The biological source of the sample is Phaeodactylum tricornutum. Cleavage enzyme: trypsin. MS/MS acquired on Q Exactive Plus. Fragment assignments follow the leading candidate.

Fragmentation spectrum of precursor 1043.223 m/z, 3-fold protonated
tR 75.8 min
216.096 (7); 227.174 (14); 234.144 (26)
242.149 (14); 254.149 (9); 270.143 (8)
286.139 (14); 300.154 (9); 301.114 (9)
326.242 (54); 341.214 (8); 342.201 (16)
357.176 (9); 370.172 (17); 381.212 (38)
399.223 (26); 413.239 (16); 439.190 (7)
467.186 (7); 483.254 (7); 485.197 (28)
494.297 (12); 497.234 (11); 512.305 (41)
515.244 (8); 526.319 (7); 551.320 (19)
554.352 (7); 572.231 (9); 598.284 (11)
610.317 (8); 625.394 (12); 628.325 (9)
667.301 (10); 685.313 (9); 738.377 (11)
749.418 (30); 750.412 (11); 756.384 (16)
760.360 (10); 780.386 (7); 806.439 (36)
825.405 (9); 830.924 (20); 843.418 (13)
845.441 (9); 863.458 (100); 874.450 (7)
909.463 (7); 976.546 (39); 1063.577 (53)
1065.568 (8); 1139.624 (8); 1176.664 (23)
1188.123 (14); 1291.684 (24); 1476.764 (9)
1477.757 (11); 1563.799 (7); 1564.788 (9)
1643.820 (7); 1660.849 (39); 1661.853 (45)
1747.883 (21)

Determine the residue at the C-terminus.
Lysine (K)

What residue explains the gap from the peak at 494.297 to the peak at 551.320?
Measured gap 57.023 versus residue mass 57.021: a match to glycine (G).

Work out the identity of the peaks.
234.144 y2 +SK; 381.212 y3 +F; 494.297 y4 +L; 551.320 y5 +G; 749.418 y7 +PT; 806.439 y8 +G; 863.458 y9 +G; 976.546 y10 +L; 1063.577 y11 +S; 1176.664 y12 +L; 1291.684 y13 +D; 1476.764 y15 +GQ; 1563.799 y16 +S; 1660.849 y17 +P; 830.924 y17++; 1747.883 y18 +S; 874.450 y18++; 326.242 b3 +VIL; 554.352 b5 +ID; 625.394 b6 +A; 1139.624 b12; 845.441 y9-H2O; 1643.820 y17-NH3; 216.096 internal QS; 227.174 internal IL; 242.149 internal LQ; 270.143 internal APT; 300.154 internal IDA; 301.114 internal GQD; 342.201 internal LID; 357.176 internal QDL; 370.172 internal PSGQ; 413.239 internal LIDA; 485.197 internal PSGQD; 515.244 internal PTASGT; 598.284 internal PSGQDL; 1477.757 y15 isotope; 1661.853 y17 isotope

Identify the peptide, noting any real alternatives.
1. VILIDAPTASGTLQSPSGQDLSLGGPTGLFSK | very high, 99%

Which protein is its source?
NAD(P)(+) transhydrogenase (Si-specific) (PHATRDRAFT_45428, B7FXN2), residues 161 to 192.

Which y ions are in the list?
y2, y3, y4, y5, y7, y8, y9, y10, y11, y12, y13, y15, y16, y17 and y18.